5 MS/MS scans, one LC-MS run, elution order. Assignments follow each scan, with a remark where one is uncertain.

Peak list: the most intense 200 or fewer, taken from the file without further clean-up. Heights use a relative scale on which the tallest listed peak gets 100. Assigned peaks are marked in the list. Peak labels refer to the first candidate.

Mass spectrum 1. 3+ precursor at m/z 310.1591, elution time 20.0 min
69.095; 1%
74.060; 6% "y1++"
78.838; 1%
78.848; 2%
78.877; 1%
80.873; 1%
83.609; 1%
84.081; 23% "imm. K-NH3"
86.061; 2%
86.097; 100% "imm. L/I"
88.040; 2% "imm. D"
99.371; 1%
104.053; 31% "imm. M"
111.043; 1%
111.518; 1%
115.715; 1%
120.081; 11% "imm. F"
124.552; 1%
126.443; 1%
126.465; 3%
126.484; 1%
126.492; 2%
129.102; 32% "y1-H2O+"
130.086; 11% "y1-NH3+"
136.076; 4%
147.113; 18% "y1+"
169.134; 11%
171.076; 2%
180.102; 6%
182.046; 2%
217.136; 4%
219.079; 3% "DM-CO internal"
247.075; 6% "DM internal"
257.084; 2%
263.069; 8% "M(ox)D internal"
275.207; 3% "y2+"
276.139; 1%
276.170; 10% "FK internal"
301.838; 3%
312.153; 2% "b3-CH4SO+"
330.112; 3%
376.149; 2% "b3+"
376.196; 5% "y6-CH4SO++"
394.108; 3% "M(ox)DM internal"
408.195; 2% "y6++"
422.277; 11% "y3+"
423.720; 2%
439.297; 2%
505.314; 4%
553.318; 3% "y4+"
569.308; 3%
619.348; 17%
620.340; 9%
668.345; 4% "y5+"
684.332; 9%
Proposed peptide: LM(ox)DMFKK
Confidence: favoured
Could also be: LMDM(ox)FKK (outside chance)
The fragments leave the site open.
Protein's organism: Sordaria macrospora

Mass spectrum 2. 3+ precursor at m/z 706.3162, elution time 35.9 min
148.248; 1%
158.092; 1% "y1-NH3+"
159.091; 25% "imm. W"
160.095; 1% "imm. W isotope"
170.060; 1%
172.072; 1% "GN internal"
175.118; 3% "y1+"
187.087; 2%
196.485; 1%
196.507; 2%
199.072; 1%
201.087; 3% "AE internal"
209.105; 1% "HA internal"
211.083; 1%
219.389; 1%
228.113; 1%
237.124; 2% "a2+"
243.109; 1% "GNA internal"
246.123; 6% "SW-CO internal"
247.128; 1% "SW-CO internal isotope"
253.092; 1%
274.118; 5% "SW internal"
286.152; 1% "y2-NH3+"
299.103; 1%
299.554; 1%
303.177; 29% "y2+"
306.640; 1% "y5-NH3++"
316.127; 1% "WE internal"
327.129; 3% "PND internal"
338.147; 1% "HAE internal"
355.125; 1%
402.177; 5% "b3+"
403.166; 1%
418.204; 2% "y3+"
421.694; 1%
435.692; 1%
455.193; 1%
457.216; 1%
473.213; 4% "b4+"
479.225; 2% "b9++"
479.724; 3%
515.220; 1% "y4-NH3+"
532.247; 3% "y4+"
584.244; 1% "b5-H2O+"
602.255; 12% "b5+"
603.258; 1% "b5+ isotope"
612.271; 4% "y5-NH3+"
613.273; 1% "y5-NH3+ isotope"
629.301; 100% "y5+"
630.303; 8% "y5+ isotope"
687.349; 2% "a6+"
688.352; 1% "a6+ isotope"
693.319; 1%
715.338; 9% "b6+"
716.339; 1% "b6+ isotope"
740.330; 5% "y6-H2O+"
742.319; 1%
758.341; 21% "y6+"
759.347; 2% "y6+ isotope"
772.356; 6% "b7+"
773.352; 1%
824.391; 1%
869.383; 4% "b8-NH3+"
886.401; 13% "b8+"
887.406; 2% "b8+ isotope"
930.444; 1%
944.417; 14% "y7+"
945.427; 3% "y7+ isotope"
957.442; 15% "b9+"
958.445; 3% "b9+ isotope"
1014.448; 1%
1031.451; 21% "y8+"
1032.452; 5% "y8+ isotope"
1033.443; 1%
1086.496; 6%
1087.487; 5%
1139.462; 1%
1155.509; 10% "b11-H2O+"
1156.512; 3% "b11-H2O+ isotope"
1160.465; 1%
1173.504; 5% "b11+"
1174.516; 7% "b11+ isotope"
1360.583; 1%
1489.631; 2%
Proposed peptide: TYHAEIGNAESWEPNDQR
Confidence: secure
Chemical formula: C90H129N27O33
Calculated mass: 2115.9246 Da
Intensity explained: 90%
Protein's organism: Sordaria macrospora

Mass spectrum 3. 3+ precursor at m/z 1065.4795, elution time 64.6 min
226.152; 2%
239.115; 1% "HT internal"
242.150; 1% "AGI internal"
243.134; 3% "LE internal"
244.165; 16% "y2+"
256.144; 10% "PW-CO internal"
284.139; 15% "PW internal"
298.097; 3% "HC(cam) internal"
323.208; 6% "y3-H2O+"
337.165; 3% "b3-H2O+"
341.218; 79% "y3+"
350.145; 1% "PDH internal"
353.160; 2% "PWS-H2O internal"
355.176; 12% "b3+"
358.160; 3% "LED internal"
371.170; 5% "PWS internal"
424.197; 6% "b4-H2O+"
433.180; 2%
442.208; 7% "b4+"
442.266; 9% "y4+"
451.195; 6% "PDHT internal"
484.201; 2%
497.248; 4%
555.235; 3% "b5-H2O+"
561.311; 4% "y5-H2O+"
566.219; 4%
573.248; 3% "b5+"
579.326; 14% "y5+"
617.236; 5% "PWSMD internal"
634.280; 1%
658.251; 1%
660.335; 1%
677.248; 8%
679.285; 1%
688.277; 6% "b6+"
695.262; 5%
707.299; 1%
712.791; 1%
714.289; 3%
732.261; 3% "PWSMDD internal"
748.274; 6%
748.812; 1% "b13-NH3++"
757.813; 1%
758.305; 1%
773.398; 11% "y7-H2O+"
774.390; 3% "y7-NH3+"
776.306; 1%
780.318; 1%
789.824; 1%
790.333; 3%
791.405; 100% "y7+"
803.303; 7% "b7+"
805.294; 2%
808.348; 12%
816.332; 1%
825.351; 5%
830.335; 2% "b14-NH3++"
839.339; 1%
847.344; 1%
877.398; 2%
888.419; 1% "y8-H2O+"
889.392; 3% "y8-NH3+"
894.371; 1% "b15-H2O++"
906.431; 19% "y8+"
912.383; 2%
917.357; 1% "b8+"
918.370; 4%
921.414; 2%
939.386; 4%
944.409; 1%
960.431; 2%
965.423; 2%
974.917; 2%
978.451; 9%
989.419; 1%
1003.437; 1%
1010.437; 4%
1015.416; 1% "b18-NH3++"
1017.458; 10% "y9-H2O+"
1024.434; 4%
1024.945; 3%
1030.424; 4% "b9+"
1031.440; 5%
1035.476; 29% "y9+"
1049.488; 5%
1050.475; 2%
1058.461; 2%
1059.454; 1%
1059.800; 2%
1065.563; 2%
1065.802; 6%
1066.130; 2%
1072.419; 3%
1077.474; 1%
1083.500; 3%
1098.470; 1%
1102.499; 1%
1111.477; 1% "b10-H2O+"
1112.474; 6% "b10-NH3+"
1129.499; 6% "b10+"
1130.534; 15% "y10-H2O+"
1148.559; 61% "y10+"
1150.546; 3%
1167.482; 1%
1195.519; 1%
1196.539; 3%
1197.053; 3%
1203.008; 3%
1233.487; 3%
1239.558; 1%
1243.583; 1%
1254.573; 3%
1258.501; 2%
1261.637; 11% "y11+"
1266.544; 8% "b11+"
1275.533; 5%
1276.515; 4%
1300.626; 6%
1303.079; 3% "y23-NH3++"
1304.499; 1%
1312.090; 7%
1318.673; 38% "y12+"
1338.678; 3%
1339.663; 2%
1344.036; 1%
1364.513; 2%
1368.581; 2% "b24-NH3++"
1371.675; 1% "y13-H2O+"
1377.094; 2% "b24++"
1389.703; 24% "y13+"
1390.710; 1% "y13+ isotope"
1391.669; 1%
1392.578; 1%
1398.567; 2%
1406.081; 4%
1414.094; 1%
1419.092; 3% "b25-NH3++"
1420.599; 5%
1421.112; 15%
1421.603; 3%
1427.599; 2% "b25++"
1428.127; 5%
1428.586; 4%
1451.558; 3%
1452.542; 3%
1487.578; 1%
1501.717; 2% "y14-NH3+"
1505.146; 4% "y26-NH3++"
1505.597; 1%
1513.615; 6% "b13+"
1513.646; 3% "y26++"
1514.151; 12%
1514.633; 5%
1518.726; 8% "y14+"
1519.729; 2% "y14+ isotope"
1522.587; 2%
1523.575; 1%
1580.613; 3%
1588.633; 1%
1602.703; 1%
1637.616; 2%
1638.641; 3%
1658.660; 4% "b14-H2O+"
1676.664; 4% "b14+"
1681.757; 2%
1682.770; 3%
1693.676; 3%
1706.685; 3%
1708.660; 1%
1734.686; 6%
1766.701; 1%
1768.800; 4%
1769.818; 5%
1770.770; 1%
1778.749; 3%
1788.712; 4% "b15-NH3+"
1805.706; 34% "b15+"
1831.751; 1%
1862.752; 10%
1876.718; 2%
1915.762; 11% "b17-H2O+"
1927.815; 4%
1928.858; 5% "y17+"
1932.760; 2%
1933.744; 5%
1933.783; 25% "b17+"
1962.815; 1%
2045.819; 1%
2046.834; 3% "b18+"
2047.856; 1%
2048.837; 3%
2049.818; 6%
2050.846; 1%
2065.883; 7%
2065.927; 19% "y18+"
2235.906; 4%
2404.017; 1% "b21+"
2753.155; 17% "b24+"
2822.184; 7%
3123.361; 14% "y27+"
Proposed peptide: APWSMDDNLVHC(cam)SYEAGILEDPDHTPPK
Confidence: secure
Chemical formula: C139H204N36O47S2
Calculated mass: 3193.4121 Da
Intensity explained: 67%
Protein's organism: Sordaria macrospora

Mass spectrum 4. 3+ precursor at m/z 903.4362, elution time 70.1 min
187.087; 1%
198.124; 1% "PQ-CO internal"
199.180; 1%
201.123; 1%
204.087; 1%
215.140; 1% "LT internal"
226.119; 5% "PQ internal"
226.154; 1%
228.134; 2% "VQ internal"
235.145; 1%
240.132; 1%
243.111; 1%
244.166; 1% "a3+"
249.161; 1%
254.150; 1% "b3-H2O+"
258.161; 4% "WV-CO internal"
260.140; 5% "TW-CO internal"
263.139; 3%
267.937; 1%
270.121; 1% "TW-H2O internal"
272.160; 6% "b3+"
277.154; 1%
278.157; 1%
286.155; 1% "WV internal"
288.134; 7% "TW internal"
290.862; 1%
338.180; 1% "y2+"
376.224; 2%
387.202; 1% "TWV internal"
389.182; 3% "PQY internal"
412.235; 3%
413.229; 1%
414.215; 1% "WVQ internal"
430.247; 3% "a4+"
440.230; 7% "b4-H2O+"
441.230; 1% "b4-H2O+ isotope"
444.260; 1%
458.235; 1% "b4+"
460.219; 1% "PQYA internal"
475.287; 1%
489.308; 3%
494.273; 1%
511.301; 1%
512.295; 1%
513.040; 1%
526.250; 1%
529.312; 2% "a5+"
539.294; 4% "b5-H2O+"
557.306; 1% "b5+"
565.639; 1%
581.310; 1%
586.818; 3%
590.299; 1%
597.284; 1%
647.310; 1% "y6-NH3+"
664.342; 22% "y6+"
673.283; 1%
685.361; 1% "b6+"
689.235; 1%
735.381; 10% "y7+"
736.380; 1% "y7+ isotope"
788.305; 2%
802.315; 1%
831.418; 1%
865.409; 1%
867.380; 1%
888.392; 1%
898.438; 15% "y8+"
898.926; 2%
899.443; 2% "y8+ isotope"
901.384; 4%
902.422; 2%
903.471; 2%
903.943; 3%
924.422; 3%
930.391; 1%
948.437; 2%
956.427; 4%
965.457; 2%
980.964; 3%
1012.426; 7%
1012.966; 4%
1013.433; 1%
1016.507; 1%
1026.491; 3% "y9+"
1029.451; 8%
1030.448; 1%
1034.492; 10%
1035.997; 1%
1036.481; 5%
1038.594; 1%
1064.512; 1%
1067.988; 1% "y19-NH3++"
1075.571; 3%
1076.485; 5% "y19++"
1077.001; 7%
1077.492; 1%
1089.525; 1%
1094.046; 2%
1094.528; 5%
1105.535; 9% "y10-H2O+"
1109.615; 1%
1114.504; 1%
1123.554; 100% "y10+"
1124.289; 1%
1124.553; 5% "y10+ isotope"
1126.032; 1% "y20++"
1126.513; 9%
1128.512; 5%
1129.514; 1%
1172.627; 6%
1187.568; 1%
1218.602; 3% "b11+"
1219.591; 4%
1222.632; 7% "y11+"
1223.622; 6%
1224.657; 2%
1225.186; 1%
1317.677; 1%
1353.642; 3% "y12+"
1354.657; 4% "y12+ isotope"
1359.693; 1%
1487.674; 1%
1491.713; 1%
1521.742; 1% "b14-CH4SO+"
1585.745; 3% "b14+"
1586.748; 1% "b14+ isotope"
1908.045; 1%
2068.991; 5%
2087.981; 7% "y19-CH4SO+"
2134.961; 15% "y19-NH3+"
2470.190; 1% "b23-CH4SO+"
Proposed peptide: GLTWVQIDM(ox)TGHMVPQYAPSAAYR
Confidence: favoured
Could also be: GLTWVQIDMTGHM(ox)VPQYAPSAAYR (outside chance)
The fragments leave the site open.
Protein's organism: Sordaria macrospora

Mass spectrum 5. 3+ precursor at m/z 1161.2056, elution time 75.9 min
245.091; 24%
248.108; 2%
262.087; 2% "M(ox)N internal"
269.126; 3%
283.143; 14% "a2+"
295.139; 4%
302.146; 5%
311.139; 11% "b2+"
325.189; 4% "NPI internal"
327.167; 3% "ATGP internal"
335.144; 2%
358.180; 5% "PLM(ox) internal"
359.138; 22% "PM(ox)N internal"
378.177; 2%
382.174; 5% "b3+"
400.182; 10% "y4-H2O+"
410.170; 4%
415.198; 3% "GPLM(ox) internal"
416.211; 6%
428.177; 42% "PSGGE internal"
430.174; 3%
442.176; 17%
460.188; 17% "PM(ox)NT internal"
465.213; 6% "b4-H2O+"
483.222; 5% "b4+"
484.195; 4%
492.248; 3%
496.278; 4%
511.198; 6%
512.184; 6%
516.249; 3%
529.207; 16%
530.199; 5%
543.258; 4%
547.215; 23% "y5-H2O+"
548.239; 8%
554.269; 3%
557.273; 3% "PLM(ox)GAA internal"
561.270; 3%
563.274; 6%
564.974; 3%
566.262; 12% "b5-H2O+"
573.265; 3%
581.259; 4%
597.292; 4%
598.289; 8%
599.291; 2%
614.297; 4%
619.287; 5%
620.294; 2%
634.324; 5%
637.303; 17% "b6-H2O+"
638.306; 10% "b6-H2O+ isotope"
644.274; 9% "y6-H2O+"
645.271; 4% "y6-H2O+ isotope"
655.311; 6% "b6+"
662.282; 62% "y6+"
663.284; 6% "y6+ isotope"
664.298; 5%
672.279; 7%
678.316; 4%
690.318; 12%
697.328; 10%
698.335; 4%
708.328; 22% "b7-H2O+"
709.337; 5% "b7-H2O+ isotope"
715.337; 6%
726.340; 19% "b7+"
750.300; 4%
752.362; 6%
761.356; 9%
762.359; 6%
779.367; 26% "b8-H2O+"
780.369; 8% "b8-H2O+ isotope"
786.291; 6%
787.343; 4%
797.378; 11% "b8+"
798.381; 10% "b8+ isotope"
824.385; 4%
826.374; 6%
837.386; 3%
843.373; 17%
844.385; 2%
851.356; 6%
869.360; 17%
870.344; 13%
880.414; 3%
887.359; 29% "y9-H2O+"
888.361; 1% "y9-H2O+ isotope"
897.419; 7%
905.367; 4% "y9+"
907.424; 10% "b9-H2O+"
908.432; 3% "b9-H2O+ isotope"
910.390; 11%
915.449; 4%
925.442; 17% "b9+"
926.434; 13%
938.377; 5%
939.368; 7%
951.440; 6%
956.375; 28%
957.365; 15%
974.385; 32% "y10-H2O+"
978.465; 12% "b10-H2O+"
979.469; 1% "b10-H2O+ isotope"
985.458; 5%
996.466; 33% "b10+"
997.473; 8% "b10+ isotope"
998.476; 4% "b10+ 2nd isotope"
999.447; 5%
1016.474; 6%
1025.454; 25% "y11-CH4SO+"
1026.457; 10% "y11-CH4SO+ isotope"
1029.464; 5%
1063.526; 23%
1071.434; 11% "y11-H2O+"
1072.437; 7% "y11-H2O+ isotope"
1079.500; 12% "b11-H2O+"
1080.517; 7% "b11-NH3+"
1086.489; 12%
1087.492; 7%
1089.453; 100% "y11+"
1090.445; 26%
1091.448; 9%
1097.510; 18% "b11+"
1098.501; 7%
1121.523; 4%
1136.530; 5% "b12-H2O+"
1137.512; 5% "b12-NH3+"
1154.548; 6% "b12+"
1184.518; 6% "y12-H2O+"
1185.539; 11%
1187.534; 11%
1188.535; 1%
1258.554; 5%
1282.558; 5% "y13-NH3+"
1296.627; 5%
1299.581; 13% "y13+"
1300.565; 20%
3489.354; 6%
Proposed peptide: YFATTAAAQATGPLM(ox)GAATEAGNPIPSGGEPM(ox)NTSP
Confidence: probable
Chemical formula: C148H229N39O54S2
Calculated mass: 3480.5814 Da
Intensity explained: 57%
Protein's organism: Sordaria macrospora

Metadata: Sample source (organism): Sordaria macrospora. Recorded for this sample: strain: R19027 (wild type); genotype: wild type; genome: PRJNA391581; material: mycelium; time: 7 days; medium: BMM liquid medium; method: trypsin digestion, pH 8. The protease used was trypsin.